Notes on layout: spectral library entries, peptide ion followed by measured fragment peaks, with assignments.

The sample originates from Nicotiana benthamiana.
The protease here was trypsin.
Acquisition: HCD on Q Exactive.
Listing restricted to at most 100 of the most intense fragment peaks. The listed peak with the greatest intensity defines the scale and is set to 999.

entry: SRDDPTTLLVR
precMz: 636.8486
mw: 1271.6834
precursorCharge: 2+
ions:
- [157.060, 32]
- [158.091, 43, "y1-NH3"]
- [171.112, 26]
- [175.119, 360, "y1"]
- [183.149, 51]
- [198.087, 61]
- [201.123, 81]
- [215.138, 29, "int. TL"]
- [226.118, 60]
- [227.113, 99, "b2-NH3"]
- [228.134, 27]
- [229.117, 46]
- [240.134, 47]
- [244.139, 36, "b2"]
- [244.165, 29]
- [257.160, 57, "y2-NH3"]
- [260.105, 24]
- [262.121, 36]
- [262.150, 46]
- [274.120, 27]
- [288.133, 25]
- [288.202, 24]
- [290.117, 56]
- [297.155, 46]
- [325.186, 40]
- [359.166, 75, "b3"]
- [373.189, 23]
- [387.270, 39, "y3"]
- [389.185, 79]
- [389.249, 30]
- [397.187, 36]
- [402.208, 55]
- [425.180, 50]
- [434.710, 26, "b8-H2O(2+)"]
- [457.169, 35, "b4-NH3"]
- [474.194, 880, "b4"]
- [479.252, 43]
- [504.276, 32]
- [517.308, 32]
- [558.774, 41]
- [561.336, 63]
- [568.344, 30]
- [575.036, 57]
- [575.263, 33]
- [590.059, 87]
- [595.332, 33]
- [599.392, 25]
- [601.324, 24]
- [609.665, 28]
- [614.835, 65]
- [615.337, 85]
- [615.672, 28]
- [619.332, 32]
- [621.346, 51]
- [621.674, 30]
- [622.004, 24]
- [627.839, 75, "precursor-H2O(2+)"]
- [633.319, 38]
- [679.425, 26]
- [696.440, 223]
- [709.854, 38]
- [710.357, 58]
- [715.380, 28]
- [719.418, 45]
- [724.431, 37]
- [728.710, 69]
- [729.044, 68]
- [741.430, 40]
- [747.363, 130]
- [756.424, 25]
- [766.398, 35]
- [771.410, 43]
- [771.743, 60]
- [772.079, 24]
- [773.341, 38, "b7"]
- [781.494, 24, "y7-H2O"]
- [783.406, 29]
- [799.502, 999, "y7"]
- [814.433, 49]
- [814.759, 99]
- [815.095, 33]
- [815.423, 35]
- [860.441, 41]
- [870.441, 33]
- [882.519, 65]
- [886.423, 70, "b8"]
- [914.529, 76, "y8"]
- [952.551, 28]
- [957.497, 147]
- [971.511, 28, "a9"]
- [981.582, 25]
- [982.591, 28]
- [999.508, 122, "b9"]
- [1011.546, 26, "y9-H2O"]
- [1013.488, 32]
- [1029.558, 100, "y9"]
- [1070.585, 62, "a10"]
- [1098.580, 84, "b10"]
- [1099.570, 46]
- [1116.558, 31]
Confidence in the match: almost certain

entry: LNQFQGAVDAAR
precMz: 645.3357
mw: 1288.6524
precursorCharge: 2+
ions:
- [157.134, 77]
- [158.092, 71, "y1-NH3"]
- [159.091, 64]
- [175.119, 206, "y1"]
- [183.113, 86]
- [185.128, 80]
- [185.164, 37]
- [186.087, 57, "int. QG"]
- [189.086, 28]
- [200.102, 23]
- [200.138, 50, "a2"]
- [201.123, 76]
- [204.134, 26]
- [211.108, 97, "b2-NH3"]
- [215.138, 28]
- [216.097, 33]
- [217.081, 39]
- [226.082, 52]
- [228.134, 257, "b2"]
- [229.118, 36]
- [231.113, 47]
- [242.149, 31]
- [243.109, 165, "int. NQ"]
- [245.161, 63]
- [246.156, 86, "y2"]
- [248.138, 57, "int. QF-CO"]
- [259.107, 32]
- [271.104, 21]
- [276.133, 88, "int. QF"]
- [288.202, 38]
- [300.154, 57]
- [311.171, 42]
- [317.193, 259, "y3"]
- [328.127, 20]
- [328.197, 29, "a3"]
- [335.192, 32]
- [338.182, 21, "b3-H2O"]
- [339.166, 127, "b3-NH3"]
- [356.192, 279, "b3"]
- [373.152, 26]
- [385.201, 26, "y8-H2O(2+)"]
- [387.164, 65]
- [390.176, 50, "int. NQF"]
- [401.203, 24]
- [404.193, 34, "int. QFQ"]
- [432.220, 166, "y4"]
- [434.258, 27]
- [441.213, 93]
- [444.188, 41]
- [445.246, 68]
- [458.240, 65]
- [475.264, 31, "a4"]
- [486.236, 42, "b4-NH3"]
- [503.260, 75, "b4"]
- [514.268, 41]
- [522.764, 179, "y10-H2O(2+)"]
- [529.345, 159]
- [531.288, 166, "y5"]
- [544.274, 27]
- [560.279, 117]
- [570.710, 23]
- [571.276, 27]
- [571.771, 25]
- [594.229, 26]
- [602.326, 135, "y6"]
- [603.234, 25]
- [614.294, 20, "b5-NH3"]
- [627.348, 93]
- [631.333, 31]
- [636.823, 33, "precursor-NH3(2+)"]
- [637.315, 33]
- [642.323, 28, "y7-NH3"]
- [647.289, 32]
- [659.347, 999, "y7"]
- [661.344, 38]
- [665.301, 30]
- [685.327, 23]
- [746.399, 24]
- [769.395, 63, "y8-H2O"]
- [770.380, 224, "y8-NH3"]
- [787.405, 612, "y8"]
- [792.432, 22]
- [797.390, 27]
- [822.410, 34]
- [861.439, 26]
- [889.479, 168]
- [899.432, 45]
- [917.455, 21, "y9-NH3"]
- [934.473, 747, "y9"]
- [957.501, 40]
- [962.437, 28]
- [990.519, 25]
- [1044.534, 20]
- [1045.509, 117, "y10-NH3"]
- [1062.531, 203, "y10"]
- [1105.569, 61]
- [1106.557, 33]
- [1170.513, 29]
- [1176.573, 51, "y11"]
- [1187.541, 108]
Confidence in the match: almost certain

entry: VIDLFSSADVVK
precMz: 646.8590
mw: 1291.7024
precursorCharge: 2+
ions:
- [157.097, 46]
- [157.133, 29]
- [159.091, 101]
- [169.133, 31]
- [170.060, 44]
- [173.128, 119]
- [175.119, 86]
- [183.112, 29]
- [183.149, 95]
- [185.091, 30]
- [185.129, 32]
- [185.165, 999, "a2"]
- [197.128, 35]
- [199.107, 206]
- [200.142, 75]
- [201.123, 145, "int. ID-CO"]
- [211.144, 64]
- [213.159, 350, "b2"]
- [214.053, 50]
- [215.139, 87]
- [227.102, 294]
- [229.118, 150, "int. ID"]
- [232.140, 188]
- [233.128, 37]
- [233.164, 30, "int. LF-CO"]
- [243.133, 62]
- [246.180, 84, "y2"]
- [249.090, 64]
- [255.149, 120]
- [261.159, 32, "int. LF"]
- [272.175, 294]
- [283.144, 35]
- [300.171, 103]
- [326.184, 31]
- [328.186, 692, "b3"]
- [341.145, 44]
- [342.202, 53, "int. IDL"]
- [345.250, 78, "y3"]
- [347.167, 67]
- [361.134, 68, "int. SSAD"]
- [371.205, 56]
- [373.172, 36, "int. SADV"]
- [376.186, 86, "int. DLF"]
- [378.133, 52]
- [413.277, 71, "a4"]
- [414.273, 52]
- [432.210, 33]
- [441.270, 61, "b4"]
- [442.191, 46]
- [460.203, 63]
- [460.273, 75, "y4"]
- [463.220, 37, "int. DLFS"]
- [475.255, 40]
- [508.202, 50]
- [531.318, 65, "y5"]
- [541.263, 30]
- [546.332, 35]
- [573.338, 33]
- [589.256, 43]
- [605.256, 41]
- [607.265, 69]
- [618.345, 151, "y6"]
- [655.413, 268]
- [661.406, 30]
- [665.849, 37]
- [666.348, 75]
- [674.387, 47]
- [678.337, 31]
- [705.377, 489, "y7"]
- [736.312, 92]
- [759.398, 128]
- [767.480, 79]
- [805.422, 92]
- [806.427, 103]
- [808.468, 48]
- [817.381, 33]
- [835.382, 63]
- [850.429, 29]
- [852.445, 579, "y8"]
- [865.548, 284]
- [888.433, 40]
- [918.506, 29]
- [919.509, 58]
- [922.465, 148]
- [965.531, 207, "y9"]
- [991.546, 28]
- [992.515, 46]
- [993.500, 320]
- [1051.553, 173]
- [1062.550, 38, "y10-H2O"]
- [1063.545, 38, "y10-H2O isotope"]
- [1080.556, 782, "y10"]
- [1091.650, 52]
- [1103.582, 34]
- [1104.589, 44]
- [1105.590, 53]
- [1106.588, 77]
- [1180.600, 74]
- [1193.645, 68, "y11"]
- [1331.687, 42]
Confidence in the match: almost certain

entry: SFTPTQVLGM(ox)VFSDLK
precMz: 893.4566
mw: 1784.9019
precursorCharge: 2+
ions:
- [151.889, 147]
- [159.079, 177]
- [159.091, 999]
- [170.059, 129]
- [171.112, 387]
- [171.148, 484]
- [173.128, 422]
- [175.118, 616]
- [183.148, 165]
- [185.092, 145]
- [185.128, 313]
- [185.164, 286]
- [193.610, 127]
- [197.128, 179]
- [199.107, 377]
- [199.143, 195]
- [200.139, 155]
- [201.123, 333]
- [207.112, 827, "a2"]
- [211.144, 170]
- [213.087, 145]
- [213.159, 360]
- [215.138, 245]
- [217.082, 172]
- [228.134, 237]
- [229.117, 191]
- [230.112, 220]
- [231.061, 296]
- [234.145, 143]
- [235.106, 883, "b2"]
- [242.150, 153]
- [243.132, 206]
- [244.092, 255]
- [254.148, 146]
- [257.132, 133]
- [260.196, 441, "y2"]
- [261.084, 121]
- [261.159, 266]
- [302.095, 152]
- [309.156, 431, "int. PTQ-H2O"]
- [310.211, 152]
- [315.164, 155]
- [316.152, 156, "int. SDL"]
- [327.166, 593, "int. PTQ"]
- [329.179, 174, "int. TQV"]
- [336.155, 330, "b3"]
- [345.142, 185]
- [361.197, 153]
- [415.218, 195]
- [417.123, 306]
- [426.236, 374, "int. PTQV"]
- [434.263, 166]
- [462.253, 280, "y4"]
- [496.266, 165]
- [499.288, 150]
- [516.248, 166, "b5-H2O"]
- [531.222, 162]
- [545.239, 208]
- [609.324, 362, "y5"]
- [617.834, 169, "y11-H2O(2+)"]
- [618.328, 205, "y11-NH3(2+)"]
- [630.284, 202]
- [643.341, 152]
- [677.276, 258]
- [694.383, 164]
- [704.332, 218]
- [708.398, 198, "y6"]
- [712.340, 273]
- [717.380, 222, "y13-NH3(2+)"]
- [725.884, 361, "y13(2+)"]
- [729.429, 216]
- [743.381, 191, "b7-H2O"]
- [792.927, 225]
- [825.817, 157]
- [848.446, 434, "y8-CH4SO"]
- [856.425, 168]
- [859.403, 150]
- [865.385, 177]
- [885.448, 286]
- [912.453, 971, "y8"]
- [961.536, 410, "y9-CH4SO"]
- [980.458, 203]
- [1011.499, 464]
- [1025.524, 973, "y9"]
- [1036.520, 282]
- [1058.022, 200]
- [1060.605, 275, "y10-CH4SO"]
- [1065.552, 206]
- [1110.559, 552]
- [1124.598, 615, "y10"]
- [1145.575, 608]
- [1156.664, 452]
- [1217.635, 324]
- [1223.644, 242]
- [1256.691, 202]
- [1386.744, 480]
- [1450.754, 568, "y13"]
- [1584.874, 292]
Confidence in the match: almost certain